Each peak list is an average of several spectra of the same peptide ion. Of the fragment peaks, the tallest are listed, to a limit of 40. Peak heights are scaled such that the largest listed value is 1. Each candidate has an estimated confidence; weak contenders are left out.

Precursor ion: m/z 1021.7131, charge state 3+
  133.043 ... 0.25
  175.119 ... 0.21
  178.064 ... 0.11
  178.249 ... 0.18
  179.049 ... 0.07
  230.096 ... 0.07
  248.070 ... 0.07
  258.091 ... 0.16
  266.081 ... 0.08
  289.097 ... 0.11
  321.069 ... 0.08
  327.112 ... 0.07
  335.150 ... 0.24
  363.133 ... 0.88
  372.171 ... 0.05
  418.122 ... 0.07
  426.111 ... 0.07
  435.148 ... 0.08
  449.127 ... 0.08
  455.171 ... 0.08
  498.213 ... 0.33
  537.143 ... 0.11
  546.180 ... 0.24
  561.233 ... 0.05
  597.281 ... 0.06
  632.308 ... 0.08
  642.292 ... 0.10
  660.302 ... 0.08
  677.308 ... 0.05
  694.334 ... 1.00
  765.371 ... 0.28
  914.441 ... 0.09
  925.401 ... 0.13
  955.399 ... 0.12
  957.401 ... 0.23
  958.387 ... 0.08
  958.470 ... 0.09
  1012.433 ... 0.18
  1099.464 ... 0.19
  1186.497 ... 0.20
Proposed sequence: C[Carbamidomethyl]LSSC[Carbamidomethyl]C[Carbamidomethyl]GQTSC[Carbamidomethyl]GSSC[Carbamidomethyl]GQSSSC[Carbamidomethyl]APVYC[Carbamidomethyl]R
Chance of being right: 0.90
Modified residues: carbamidomethylation on C1, carbamidomethylation on C5, carbamidomethylation on C6, carbamidomethylation on C11, carbamidomethylation on C15, carbamidomethylation on C21 and carbamidomethylation on C26; Calculated monoisotopic mass: 3062.1174 Da; Bonds covered: 10 of 26; Source protein: Keratin-associated protein 9-9 (KRTAP9-9, Q9BYP9); Protein positions: 71-97
Identified fragments: 694.33 = y5, 498.21 = y3, 765.37 = y6, 133.04 = a1, 335.15 = y2, 175.12 = y1, 1186.50 = y10, 1099.46 = y9, 1012.43 = y8, 925.40 = y7, 321.07 = internal C[Carbamidomethyl]C[Carbamidomethyl], 248.07 = internal SC[Carbamidomethyl], 597.28 = y4, 677.31 = y5-NH3

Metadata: The sample analysed here came from Homo sapiens. The peptide ions were fragmented by HCD.